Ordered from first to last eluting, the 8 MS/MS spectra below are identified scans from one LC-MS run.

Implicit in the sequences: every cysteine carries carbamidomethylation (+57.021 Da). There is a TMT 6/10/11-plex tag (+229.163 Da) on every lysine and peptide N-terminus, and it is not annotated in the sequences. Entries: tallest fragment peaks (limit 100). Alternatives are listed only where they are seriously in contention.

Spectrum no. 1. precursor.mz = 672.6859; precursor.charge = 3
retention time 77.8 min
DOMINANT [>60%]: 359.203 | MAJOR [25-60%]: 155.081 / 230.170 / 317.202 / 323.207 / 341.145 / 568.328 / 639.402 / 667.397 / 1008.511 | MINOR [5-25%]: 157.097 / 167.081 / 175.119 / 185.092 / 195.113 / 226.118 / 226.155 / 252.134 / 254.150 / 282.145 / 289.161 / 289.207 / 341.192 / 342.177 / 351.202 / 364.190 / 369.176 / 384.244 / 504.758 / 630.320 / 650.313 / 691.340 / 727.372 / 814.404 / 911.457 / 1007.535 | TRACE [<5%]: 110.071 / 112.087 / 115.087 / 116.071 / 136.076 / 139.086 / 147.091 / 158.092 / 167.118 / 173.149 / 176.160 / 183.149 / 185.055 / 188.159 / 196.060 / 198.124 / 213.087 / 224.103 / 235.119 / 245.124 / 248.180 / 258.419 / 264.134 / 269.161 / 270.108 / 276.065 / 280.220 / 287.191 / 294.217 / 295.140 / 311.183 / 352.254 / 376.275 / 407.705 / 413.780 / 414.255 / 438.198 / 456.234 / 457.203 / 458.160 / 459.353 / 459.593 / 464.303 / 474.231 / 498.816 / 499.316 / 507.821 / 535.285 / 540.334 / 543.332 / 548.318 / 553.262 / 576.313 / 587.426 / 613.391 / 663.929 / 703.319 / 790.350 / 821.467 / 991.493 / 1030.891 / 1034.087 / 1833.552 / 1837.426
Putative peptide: SPPGVPGADPPSPGVDPSR picked at isotope +1
Estimated probability: 99%
Formula: C85[13C]4H140N23[15N]O29
Bonds covered: 13 of 18
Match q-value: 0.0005
Observed mass: 2015.036 Da (M+1 peak)
Order taken from the database: P3-G4, P6-G7, A8-D9, G14-V15, P17-S18
Matched peaks: 175.119: y1; 359.203: y3; 474.231: y4; 630.320: y6; 727.372: y7; 364.190: y7^2; 814.404: y8; 407.705: y8^2; 911.457: y9; 456.234: y9^2; 1008.511: y10; 504.758: y10^2; 317.202: b1; 414.255: b2; 568.328: b4; 667.397: b5; 821.467: b7; 1007.535: b9; 158.092: y1-NH3; 245.124: y2-NH3; 341.192: y3-H2O; 342.177: y3-NH3; 457.203: y4-NH3; 553.262: y11-H2O^2; 289.207: a1; 540.334: a4; 639.402: a5; 155.081: internal PG; 157.097: internal GV; 167.081: internal PS-H2O; 167.118: internal PP-CO; 185.092: internal PS; 195.113: internal PP; 213.087: internal DP; 226.118: internal PGA; 252.134: internal PPG; 254.150: internal PGV; 264.134: internal PPS-H2O; 282.145: internal PPS; 341.145: internal PGAD; 351.202: internal PPGV; 369.176: internal PGVD; 438.198: internal PGADP; 535.285: internal PPSPGV; 112.087: R-NH3 immonium; 230.170: cleaved tag

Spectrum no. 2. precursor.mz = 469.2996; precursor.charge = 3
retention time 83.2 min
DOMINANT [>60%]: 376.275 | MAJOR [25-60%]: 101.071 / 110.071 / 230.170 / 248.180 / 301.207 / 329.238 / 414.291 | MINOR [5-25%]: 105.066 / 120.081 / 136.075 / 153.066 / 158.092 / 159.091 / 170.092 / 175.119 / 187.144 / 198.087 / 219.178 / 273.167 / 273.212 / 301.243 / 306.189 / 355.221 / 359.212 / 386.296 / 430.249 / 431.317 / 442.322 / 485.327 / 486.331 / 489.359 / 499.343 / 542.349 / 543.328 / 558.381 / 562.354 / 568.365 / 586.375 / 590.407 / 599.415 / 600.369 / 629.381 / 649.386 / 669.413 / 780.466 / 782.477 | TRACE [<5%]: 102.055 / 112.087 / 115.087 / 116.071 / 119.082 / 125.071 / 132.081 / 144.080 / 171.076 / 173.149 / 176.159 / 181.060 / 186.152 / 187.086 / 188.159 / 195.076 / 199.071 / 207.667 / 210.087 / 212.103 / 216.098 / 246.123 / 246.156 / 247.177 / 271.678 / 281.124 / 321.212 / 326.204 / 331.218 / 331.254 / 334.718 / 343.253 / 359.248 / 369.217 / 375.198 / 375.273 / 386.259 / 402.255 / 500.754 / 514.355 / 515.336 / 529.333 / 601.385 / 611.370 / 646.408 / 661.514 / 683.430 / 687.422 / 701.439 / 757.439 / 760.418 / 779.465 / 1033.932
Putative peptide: VIGSTQTIK picked at isotope +1
Estimated probability: 99%
Formula: C57[13C]8H115N13[15N]2O18
Bonds covered: 8 of 8
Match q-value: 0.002
Source protein: Carboxylic ester hydrolase (Ces2g, E9PV38)
Observed mass: 1404.877 Da (M+1 peak)
Order taken from the database: none
Matched peaks: 376.275: y1; 489.359: y2; 590.407: y3; 329.238: b1; 442.322: b2; 499.343: b3; 586.375: b4; 687.422: b5; 359.248: y1-NH3; 701.439: y4-NH3; 568.365: b4-H2O; 669.413: b5-H2O; 301.243: a1; 558.381: a4; 101.071: Q immonium; 230.170: cleaved tag

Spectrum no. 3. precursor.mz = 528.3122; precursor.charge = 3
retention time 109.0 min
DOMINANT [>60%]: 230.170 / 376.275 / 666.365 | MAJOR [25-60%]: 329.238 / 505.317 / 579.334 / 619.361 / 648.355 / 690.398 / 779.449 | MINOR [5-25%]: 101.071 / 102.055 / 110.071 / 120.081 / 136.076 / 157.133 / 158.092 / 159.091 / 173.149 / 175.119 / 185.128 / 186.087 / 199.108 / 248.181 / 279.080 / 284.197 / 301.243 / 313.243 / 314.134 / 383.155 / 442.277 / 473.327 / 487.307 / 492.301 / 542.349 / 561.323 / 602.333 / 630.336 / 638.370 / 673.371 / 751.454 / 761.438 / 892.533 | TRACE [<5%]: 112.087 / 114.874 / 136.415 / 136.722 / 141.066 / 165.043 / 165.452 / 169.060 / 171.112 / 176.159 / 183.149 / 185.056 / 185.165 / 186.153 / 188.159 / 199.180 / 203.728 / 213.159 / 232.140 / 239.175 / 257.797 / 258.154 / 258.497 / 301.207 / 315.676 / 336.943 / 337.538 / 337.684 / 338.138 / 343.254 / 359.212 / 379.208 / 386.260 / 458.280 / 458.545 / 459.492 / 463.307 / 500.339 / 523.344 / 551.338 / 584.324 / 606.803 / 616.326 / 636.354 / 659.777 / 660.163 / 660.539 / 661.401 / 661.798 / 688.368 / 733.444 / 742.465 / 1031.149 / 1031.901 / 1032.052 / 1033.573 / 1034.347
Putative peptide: VYSSLLANEK picked at isotope +1
Estimated probability: 99%
Formula: C66[13C]8H122N14[15N]2O21
Bonds covered: 9 of 9
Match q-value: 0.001
Source protein: Ubiquitin-protein ligase E3A (Ube3a, O08759)
Observed mass: 1581.915 Da (M+1 peak)
Order taken from the database: none
Matched peaks: 376.275: y1; 505.317: y2; 619.361: y3; 690.398: y4; 329.238: b1; 492.301: b2; 579.334: b3; 666.365: b4; 779.449: b5; 892.533: b6; 487.307: y2-H2O; 602.333: y3-NH3; 673.371: y4-NH3; 561.323: b3-H2O; 648.355: b4-H2O; 761.438: b5-H2O; 301.243: a1; 551.338: a3; 638.370: a4; 751.454: a5; 157.133: internal LA-CO; 158.092: internal AN-CO; 185.128: internal LA; 186.087: internal AN; 102.055: E immonium; 136.076: Y immonium; 230.170: cleaved tag

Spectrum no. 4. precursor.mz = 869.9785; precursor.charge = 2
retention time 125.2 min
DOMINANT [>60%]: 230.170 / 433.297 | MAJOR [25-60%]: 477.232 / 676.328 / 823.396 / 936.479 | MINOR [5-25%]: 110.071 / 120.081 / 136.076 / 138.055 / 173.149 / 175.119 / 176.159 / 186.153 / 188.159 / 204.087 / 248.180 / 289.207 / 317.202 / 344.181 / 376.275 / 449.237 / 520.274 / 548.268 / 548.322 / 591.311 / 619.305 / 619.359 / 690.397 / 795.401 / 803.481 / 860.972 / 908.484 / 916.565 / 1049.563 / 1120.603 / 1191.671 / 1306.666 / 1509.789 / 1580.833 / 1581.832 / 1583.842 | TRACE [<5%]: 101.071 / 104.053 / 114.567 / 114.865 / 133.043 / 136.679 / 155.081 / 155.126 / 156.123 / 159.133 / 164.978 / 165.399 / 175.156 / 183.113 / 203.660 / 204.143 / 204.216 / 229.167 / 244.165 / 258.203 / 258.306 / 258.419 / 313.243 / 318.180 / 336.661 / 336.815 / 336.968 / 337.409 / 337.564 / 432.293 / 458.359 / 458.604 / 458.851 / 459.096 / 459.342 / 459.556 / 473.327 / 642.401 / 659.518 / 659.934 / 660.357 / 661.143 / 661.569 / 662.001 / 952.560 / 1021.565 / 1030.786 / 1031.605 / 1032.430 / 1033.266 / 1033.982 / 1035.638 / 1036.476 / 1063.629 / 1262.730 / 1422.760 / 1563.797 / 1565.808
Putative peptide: SCAAGFLLAADGK
Estimated probability: 99%
Formula: C71[13C]8H129N17[15N]2O22S
Mass error: -3.7 ppm
Bonds covered: 12 of 12
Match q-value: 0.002
Source protein: Fibulin-2 (Fbln2, P37889)
Observed mass: 1737.942 Da
Peptide ends: one end was not made by the enzyme
Order taken from the database: none
Matched peaks: 376.275: y1; 433.297: y2; 548.322: y3; 619.359: y4; 690.397: y5; 803.481: y6; 916.565: y7; 1063.629: y8; 1262.730: y11; 1422.760: y12; 317.202: b1; 477.232: b2; 548.268: b3; 619.305: b4; 676.328: b5; 823.396: b6; 936.479: b7; 1049.563: b8; 1120.603: b9; 1306.666: b11; 289.207: a1; 449.237: a2; 520.274: a3; 591.311: a4; 795.401: a6; 908.484: a7; 1021.565: a8; 860.972: prec-H2O^2; 318.180: internal GFL; 120.081: F immonium; 133.043: C(cam) immonium; 230.170: cleaved tag

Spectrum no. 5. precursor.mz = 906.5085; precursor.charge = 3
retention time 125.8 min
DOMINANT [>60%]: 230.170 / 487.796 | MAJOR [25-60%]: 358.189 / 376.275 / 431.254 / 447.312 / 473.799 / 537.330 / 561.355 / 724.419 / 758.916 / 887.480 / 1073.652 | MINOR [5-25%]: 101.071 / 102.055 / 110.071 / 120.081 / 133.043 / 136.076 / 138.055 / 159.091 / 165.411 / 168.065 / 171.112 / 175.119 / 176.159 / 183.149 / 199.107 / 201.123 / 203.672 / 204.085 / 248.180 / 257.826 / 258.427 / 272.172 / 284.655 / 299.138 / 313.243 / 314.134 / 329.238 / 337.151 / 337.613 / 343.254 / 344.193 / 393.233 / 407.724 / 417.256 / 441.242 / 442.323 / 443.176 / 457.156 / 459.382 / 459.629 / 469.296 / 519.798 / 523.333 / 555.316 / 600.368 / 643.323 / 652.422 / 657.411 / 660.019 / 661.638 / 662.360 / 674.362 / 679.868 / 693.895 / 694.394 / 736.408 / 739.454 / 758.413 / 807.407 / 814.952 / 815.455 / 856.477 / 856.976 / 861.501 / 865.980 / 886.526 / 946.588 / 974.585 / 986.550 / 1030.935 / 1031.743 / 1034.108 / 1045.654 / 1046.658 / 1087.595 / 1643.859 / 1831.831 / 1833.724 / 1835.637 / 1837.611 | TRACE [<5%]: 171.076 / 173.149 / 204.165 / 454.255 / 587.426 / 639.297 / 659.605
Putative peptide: KCNLVPTDEITVYYNAK picked at isotope +2
Estimated probability: 99%
Formula: C114[13C]12H202N25[15N]3O35S
Bonds covered: 13 of 16
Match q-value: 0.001
Source protein: Isoleucine--tRNA ligase, cytoplasmic (Iars1, Q8BU30)
Observed mass: 2716.504 Da (M+2 peak)
Order taken from the database: C2-N3, P6-D8
Matched peaks: 376.275: y1; 447.312: y2; 561.355: y3; 724.419: y4; 887.480: y5; 986.550: y6; 1087.595: y7; 587.426: b1; 861.501: b3; 431.254: b3^2; 974.585: b4; 487.796: b4^2; 1073.652: b5; 537.330: b5^2; 693.895: b8^2; 758.413: b9^2; 814.952: b10^2; 856.477: b11-H2O^2; 946.588: a4; 1045.654: a5; 314.134: internal PTD; 443.176: internal PTDE; 102.055: E immonium; 133.043: C(cam) immonium; 136.076: Y immonium; 230.170: cleaved tag; 694.394: b8^2 M+1; 758.916: b9^2 M+1; 815.455: b10^2 M+1; 856.976: b11-H2O^2 M+1; 1046.658: a5 M+1

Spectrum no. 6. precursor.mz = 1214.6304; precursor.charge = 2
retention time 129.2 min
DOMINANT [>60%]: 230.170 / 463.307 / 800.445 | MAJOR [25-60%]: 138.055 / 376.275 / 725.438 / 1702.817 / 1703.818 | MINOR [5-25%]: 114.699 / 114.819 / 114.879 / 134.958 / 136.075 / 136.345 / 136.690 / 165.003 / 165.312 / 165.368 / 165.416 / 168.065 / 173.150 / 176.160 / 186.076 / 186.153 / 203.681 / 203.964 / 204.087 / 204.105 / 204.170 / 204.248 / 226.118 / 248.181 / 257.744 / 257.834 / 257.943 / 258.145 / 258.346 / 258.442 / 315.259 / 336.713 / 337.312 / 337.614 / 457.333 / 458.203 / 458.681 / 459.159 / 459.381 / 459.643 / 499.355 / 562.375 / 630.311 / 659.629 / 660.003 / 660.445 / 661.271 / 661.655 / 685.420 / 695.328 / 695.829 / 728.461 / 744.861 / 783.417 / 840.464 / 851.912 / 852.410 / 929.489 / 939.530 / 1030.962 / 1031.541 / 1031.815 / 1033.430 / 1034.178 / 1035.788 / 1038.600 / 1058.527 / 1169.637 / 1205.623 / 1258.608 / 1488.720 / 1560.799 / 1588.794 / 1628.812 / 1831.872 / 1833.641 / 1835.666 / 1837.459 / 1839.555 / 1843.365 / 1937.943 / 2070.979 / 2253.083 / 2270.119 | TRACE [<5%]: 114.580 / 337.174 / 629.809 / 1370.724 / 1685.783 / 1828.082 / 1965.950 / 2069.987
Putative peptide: LRGEDEEAEMVVDYVSK picked at isotope +1
Estimated probability: 99%
Formula: C99[13C]8H173N23[15N]2O36S
Bonds covered: 13 of 16
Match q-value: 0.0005
Source protein: Mitochondrial 10-formyltetrahydrofolate dehydrogenase (Aldh1l2, Q8K009)
Observed mass: 2427.246 Da (M+1 peak)
Order taken from the database: L1-R2, G3-E4, A8-E9
Matched peaks: 376.275: y1; 463.307: y2; 562.375: y3; 725.438: y4; 840.464: y5; 939.530: y6; 1038.600: y7; 1169.637: y8; 499.355: b2; 685.420: b4; 800.445: b5; 929.489: b6; 1058.527: b7; 1258.608: b9; 629.809: b9^2; 695.328: b10^2; 1488.720: b11; 744.861: b11^2; 1702.817: b13; 851.912: b13^2; 783.417: b5-NH3; 1685.783: b13-NH3; 315.259: a1; 1205.623: prec-NH3^2; 136.075: Y immonium; 230.170: cleaved tag; 630.311: b9^2 M+1; 695.829: b10^2 M+1; 852.410: b13^2 M+1; 1703.818: b13 M+1

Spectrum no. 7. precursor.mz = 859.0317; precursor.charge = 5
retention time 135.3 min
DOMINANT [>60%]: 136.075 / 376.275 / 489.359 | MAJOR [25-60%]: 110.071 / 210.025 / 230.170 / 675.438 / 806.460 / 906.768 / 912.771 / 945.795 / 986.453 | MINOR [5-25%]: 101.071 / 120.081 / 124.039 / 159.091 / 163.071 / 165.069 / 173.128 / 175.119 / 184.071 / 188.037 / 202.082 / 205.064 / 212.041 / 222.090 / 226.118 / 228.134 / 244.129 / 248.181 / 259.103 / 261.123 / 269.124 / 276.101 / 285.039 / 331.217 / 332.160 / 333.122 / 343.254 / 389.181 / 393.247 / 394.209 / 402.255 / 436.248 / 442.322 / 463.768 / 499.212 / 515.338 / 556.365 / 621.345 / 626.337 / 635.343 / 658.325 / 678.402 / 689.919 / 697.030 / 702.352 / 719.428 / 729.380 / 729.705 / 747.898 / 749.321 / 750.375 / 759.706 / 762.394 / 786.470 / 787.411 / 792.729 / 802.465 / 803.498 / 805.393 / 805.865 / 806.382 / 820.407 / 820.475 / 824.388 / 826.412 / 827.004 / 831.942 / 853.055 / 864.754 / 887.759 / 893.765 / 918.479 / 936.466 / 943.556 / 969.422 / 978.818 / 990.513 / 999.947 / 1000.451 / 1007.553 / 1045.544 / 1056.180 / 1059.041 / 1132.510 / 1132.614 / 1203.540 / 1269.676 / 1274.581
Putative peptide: TAIYQPQTHPQPAPYGHCVTDSGVVYSVGM[Oxidation]QWLK picked at isotope +1
Estimated probability: 99%
Formula: C188[13C]8H295N47[15N]2O55S2
Bonds covered: 24 of 33
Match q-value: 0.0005
Source protein: Fibronectin (Fn1, P11276)
Observed mass: 4290.122 Da (M+1 peak)
Order taken from the database: P6-T8, P10-Q11, P12-A13, P14-G16, Y26-V28, G29-M30
Matched peaks: 376.275: y1; 489.359: y2; 675.438: y3; 803.498: y4; 1007.553: y6; 331.217: b1; 402.255: b2; 515.338: b3; 678.402: b4; 806.460: b5; 1132.614: b8; 1269.676: b9; 635.343: b9^2; 747.898: b11^2; 831.942: b13^2; 990.513: b16^2; 1059.041: b17^2; 759.706: b18^3; 792.729: b19^3; 826.412: b20^3; 864.754: b21^3; 893.765: b22^3; 912.771: b23^3; 945.795: b24^3; 978.818: b25^3; 786.470: y4-NH3; 943.556: y6-CH4SO; 626.337: b9-H2O^2; 787.411: b12-H2O^2; 205.064: internal GM[Oxidation]; 226.118: internal QP; 244.129: internal SGV; 261.123: internal PY; 276.101: internal M[Oxidation]Q; 332.160: internal APY; 333.122: internal GM[Oxidation]Q; 389.181: internal YQP; 394.209: internal PQPA; 101.071: Q immonium; 110.071: H immonium; 136.075: Y immonium; 159.091: W immonium; 230.170: cleaved tag

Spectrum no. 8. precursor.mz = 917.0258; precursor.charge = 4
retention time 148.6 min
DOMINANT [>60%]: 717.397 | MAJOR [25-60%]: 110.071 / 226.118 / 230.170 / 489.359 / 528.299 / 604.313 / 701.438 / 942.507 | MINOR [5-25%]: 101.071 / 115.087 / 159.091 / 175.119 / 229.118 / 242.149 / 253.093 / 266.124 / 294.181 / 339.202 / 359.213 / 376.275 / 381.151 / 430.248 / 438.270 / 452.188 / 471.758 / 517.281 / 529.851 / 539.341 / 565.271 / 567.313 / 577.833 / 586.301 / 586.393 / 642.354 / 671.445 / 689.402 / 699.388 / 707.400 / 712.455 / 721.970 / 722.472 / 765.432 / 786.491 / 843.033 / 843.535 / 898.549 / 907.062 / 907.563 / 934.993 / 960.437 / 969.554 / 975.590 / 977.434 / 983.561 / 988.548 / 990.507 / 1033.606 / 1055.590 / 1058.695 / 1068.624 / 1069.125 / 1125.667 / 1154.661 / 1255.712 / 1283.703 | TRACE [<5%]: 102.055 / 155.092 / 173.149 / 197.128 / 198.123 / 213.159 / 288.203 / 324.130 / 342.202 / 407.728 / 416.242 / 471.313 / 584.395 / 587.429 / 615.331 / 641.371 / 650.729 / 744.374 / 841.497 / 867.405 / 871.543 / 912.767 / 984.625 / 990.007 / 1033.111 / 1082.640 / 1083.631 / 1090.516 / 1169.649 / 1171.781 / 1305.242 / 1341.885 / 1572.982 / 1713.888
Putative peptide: EASSLPQLVEMIADHQIETGLLKPDLK picked at isotope +2
Estimated probability: 99%
Formula: C155[13C]12H279N36[15N]3O49S
Bonds covered: 22 of 26
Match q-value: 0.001
Source protein: Electrogenic sodium bicarbonate cotransporter 1 (Slc4a4, O88343)
Observed mass: 3664.074 Da (M+2 peak)
Order taken from the database: P6-Q7, M11-I12, G20-L21, P24-D25
Matched peaks: 376.275: y1; 489.359: y2; 701.438: y4; 1058.695: y5; 529.851: y5^2; 1171.781: y6; 586.393: y6^2; 1341.885: y8; 671.445: y8^2; 721.970: y9^2; 786.491: y10^2; 843.033: y11^2; 907.062: y12^2; 975.590: y13^2; 650.729: y13^3; 1033.111: y14^2; 1068.624: y15^2; 359.213: b1; 430.248: b2; 517.281: b3; 604.313: b4; 717.397: b5; 942.507: b7; 1055.590: b8; 1154.661: b9; 1283.703: b10; 1713.888: b14; 990.007: b16^2; 294.181: y3-NH3^2; 898.549: y12-NH3^2; 586.301: b4-H2O; 699.388: b5-H2O; 689.402: a5; 1255.712: a10; 198.123: internal PQ-CO; 213.159: internal LV; 226.118: internal PQ; 229.118: internal VE; 242.149: internal QL; 253.093: internal DH; 266.124: internal HQ; 324.130: internal ADH; 339.202: internal LPQ; 342.202: internal LVE; 381.151: internal DHQ; 438.270: internal PQLV; 452.188: internal ADHQ; 567.313: internal PQLVE; 101.071: Q immonium; 102.055: E immonium; 110.071: H immonium; 230.170: cleaved tag; 722.472: y9^2 M+1; 843.535: y11^2 M+1; 907.563: y12^2 M+1; 990.507: b16^2 M+1; 1033.606: y14^2 M+1; 1069.125: y15^2 M+1

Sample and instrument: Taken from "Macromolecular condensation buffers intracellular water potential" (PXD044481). The origin of the sample is Mus musculus. Experimental condition: material: primary lung fibroblasts; tmt channels: control, hypoosmotic, hyperosmotic, low temperature, high temperature (duplicates) mixed in one run. Digested with trypsin. Data were collected with HCD fragmentation on Q Exactive.